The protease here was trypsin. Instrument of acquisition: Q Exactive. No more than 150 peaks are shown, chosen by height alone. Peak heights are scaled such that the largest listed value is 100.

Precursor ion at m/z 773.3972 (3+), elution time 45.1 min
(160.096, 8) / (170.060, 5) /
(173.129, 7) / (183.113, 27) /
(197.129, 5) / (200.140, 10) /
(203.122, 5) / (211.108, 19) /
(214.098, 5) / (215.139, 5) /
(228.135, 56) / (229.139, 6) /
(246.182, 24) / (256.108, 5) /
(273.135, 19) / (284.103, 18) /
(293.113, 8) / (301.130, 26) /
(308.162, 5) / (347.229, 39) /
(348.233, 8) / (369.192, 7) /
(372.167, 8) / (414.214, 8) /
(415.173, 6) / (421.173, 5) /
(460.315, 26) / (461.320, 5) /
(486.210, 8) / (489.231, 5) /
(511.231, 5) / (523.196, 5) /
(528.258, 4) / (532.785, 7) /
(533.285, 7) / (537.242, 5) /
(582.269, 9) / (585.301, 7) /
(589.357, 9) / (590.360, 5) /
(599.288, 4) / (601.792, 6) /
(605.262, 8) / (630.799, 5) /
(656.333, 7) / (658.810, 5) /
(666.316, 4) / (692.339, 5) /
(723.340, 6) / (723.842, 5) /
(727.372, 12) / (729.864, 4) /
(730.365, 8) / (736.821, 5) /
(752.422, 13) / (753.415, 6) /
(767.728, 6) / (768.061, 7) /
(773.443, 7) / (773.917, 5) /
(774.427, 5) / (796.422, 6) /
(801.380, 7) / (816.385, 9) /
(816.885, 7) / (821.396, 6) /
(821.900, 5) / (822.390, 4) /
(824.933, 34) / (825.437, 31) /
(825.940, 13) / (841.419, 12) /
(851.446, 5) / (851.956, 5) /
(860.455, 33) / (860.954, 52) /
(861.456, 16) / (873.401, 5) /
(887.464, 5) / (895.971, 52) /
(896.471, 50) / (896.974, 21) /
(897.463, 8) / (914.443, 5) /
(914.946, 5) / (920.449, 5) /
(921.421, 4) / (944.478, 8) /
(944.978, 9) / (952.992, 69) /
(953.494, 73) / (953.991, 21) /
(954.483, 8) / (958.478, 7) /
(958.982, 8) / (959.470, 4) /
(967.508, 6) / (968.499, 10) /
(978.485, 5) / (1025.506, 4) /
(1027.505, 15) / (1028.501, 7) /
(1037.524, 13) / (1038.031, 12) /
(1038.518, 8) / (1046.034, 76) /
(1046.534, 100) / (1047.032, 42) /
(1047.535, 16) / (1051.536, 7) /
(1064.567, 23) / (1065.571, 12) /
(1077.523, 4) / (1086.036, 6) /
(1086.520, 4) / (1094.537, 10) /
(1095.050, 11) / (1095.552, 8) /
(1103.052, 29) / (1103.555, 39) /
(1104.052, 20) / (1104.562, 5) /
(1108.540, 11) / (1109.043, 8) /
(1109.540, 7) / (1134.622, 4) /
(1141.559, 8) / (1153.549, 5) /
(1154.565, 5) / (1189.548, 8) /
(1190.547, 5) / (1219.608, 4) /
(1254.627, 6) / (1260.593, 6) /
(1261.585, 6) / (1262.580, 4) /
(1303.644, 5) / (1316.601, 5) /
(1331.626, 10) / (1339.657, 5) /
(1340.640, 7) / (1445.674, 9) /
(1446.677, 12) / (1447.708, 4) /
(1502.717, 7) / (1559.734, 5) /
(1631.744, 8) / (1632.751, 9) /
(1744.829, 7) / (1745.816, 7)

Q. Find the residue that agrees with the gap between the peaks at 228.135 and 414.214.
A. Difference 186.079, in line with tryptophan (W) (residue mass 186.079).

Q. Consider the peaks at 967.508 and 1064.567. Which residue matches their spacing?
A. The difference is 97.059, which corresponds to proline (P), residue mass 97.053.

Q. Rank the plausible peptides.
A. {"INWNAAGLREEPSQYEITVK": "secure"}

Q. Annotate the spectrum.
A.
* 197.129 = int(IT-H2O)
* 200.140 = a2
* 211.108 = b2-NH3
* 215.139 = int(IT)
* 228.135 = b2
* 229.139 = b2 isotope
* 246.182 = y2
* 273.135 = int(NW-CO)
* 293.113 = int(YE)
* 301.130 = int(NW)
* 347.229 = y3
* 348.233 = y3 isotope
* 372.167 = int(WNA)
* 414.214 = b3
* 415.173 = int(NWN)
* 421.173 = int(QYE)
* 460.315 = y4
* 461.320 = y4 isotope
* 486.210 = int(NWNA)
* 511.231 = b4-NH3
* 528.258 = b4
* 532.785 = y9(2+)
* 533.285 = y9(2+) isotope
* 582.269 = b5-NH3
* 589.357 = y5
* 590.360 = y5 isotope
* 605.262 = int(PSQYE)
* 752.422 = y6
* 767.728 = prec-NH3(3+)
* 768.061 = prec-NH3(3+) isotope
* 796.422 = y13(2+)
* 824.933 = y14(2+)
* 825.437 = y14(2+) isotope
* 825.940 = y14(2+) 2nd isotope
* 851.446 = y15-H2O(2+)
* 851.956 = y15-H2O(2+) isotope
* 860.455 = y15(2+)
* 860.954 = y15(2+) isotope
* 861.456 = y15(2+) 2nd isotope
* 887.464 = y16-NH3(2+)
* 895.971 = y16(2+)
* 896.471 = y16(2+) isotope
* 896.974 = y16(2+) 2nd isotope
* 921.421 = b16-NH3(2+)
* 944.478 = y17-NH3(2+)
* 944.978 = y17-NH3(2+) isotope
* 952.992 = y17(2+)
* 953.494 = y17(2+) isotope
* 953.991 = y17(2+) 2nd isotope
* 967.508 = y8
* 1037.524 = y18-NH3(2+)
* 1038.031 = y18-NH3(2+) isotope
* 1046.034 = y18(2+)
* 1046.534 = y18(2+) isotope
* 1047.032 = y18(2+) 2nd isotope
* 1047.535 = y18(2+) 3rd isotope
* 1064.567 = y9
* 1065.571 = y9 isotope
* 1094.537 = y19-NH3(2+)
* 1103.052 = y19(2+)
* 1103.555 = y19(2+) isotope
* 1104.052 = y19(2+) 2nd isotope
* 1104.562 = y19(2+) 3rd isotope
* 1254.627 = b11

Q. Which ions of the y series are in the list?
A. y2, y3, y4, y5, y6, y8, y9, y13, y14, y15, y16, y17, y18 and y19.